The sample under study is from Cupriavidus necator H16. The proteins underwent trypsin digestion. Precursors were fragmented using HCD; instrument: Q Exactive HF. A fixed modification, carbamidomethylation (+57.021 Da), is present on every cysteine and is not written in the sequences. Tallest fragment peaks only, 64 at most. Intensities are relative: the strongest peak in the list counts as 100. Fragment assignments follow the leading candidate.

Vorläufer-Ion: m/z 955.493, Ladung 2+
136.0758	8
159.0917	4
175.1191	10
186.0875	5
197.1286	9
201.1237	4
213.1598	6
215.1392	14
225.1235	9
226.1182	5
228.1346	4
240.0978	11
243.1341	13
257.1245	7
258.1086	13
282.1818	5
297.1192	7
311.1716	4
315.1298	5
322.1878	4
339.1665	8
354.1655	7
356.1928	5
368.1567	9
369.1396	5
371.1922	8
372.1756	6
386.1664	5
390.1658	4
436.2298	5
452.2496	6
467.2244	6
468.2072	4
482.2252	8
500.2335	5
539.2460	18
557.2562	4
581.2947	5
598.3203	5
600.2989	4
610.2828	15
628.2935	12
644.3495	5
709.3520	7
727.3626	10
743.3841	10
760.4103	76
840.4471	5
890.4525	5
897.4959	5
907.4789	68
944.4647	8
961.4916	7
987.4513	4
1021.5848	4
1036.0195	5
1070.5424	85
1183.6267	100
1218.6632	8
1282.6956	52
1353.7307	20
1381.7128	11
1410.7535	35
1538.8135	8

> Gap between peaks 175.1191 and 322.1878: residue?
Between the peaks lies a gap of 147.0687, matching phenylalanine (F), for which the residue mass is 147.0684.

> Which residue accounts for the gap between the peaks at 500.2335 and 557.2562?
Difference 57.0227, in line with glycine (G) (residue mass 57.0215).

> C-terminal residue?
The residue is arginine (R).

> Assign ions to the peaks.
| m/z | ion |
|---|---|
| 175.1191 | y1 |
| 322.1878 | y2 |
| 436.2298 | y3 |
| 760.4103 | y6 |
| 907.4789 | y7 |
| 1070.5424 | y8 |
| 1183.6267 | y9 |
| 1282.6956 | y10 |
| 1353.7307 | y11 |
| 1410.7535 | y12 |
| 1538.8135 | y13 |
| 243.1341 | b2 |
| 372.1756 | b3 |
| 500.2335 | b4 |
| 557.2562 | b5 |
| 628.2935 | b6 |
| 727.3626 | b7 |
| 840.4471 | b8 |
| 743.3841 | y6-NH3 |
| 890.4525 | y7-NH3 |
| 225.1235 | b2-H2O |
| 354.1655 | b3-H2O |
| 482.2252 | b4-H2O |
| 539.2460 | b5-H2O |
| 610.2828 | b6-H2O |
| 709.3520 | b7-H2O |
| 215.1392 | a2 |
| 600.2989 | a6 |
| 186.0875 | QG internal |
| 213.1598 | VL internal |
| 228.1346 | NL internal |
| 240.0978 | EQ-H2O internal |
| 257.1245 | QGA internal |
| 258.1086 | EQ internal |
| 297.1192 | EQG-H2O internal |
| 315.1298 | EQG internal |
| 356.1928 | QGAV internal |
| 371.1922 | LEQ internal |
| 386.1664 | EQGA internal |
| 136.0758 | imm Y |

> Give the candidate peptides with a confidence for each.
ELEQGAVLYFPNLNFR [almost certain]

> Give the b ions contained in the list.
b2, b3, b4, b5, b6, b7 and b8.

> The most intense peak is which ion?
The peak at m/z 1183.6267 is assigned to y9, which represents the last 9 residues (LYFPNLNFR), charge 1+.

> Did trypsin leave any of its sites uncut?
The peptide contains none.

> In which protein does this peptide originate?
3-deoxy-D-manno-oct-2-ulosonic acid (Kdo) hydroxylase (H16_A0231, Q0KF38), residues 47 to 62.